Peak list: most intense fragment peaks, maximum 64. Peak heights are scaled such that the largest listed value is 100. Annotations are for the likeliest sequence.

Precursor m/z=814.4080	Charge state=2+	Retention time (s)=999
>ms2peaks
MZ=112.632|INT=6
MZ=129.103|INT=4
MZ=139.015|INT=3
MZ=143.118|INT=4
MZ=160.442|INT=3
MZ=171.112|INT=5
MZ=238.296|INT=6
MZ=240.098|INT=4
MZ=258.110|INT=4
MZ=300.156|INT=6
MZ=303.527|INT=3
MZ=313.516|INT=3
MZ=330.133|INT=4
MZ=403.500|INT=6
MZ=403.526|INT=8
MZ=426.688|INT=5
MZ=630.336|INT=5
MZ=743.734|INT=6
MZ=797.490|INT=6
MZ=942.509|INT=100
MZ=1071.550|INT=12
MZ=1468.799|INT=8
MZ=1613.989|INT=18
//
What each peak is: y5 at 630.34 | y8 at 942.51 | y9 at 1071.55 | b2 at 171.11 | b3 at 300.16 | a2 at 143.12 | internal EQ-H2O at 240.10 | internal EQ at 258.11
Suggested sequence: VAEEQEPSKNNQVR
Est. probability: 0.90
Modifications: none
Elemental formula: C66H110N22O26
Calculated monoisotopic mass: 1626.7962 Da
Precursor error: +3.2 ppm
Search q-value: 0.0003

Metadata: The sample was prepared from Schistosoma mansoni. Sample details: material: esophageal fragment; time: adult, 45 days after mouse infection. For digestion, trypsin was used.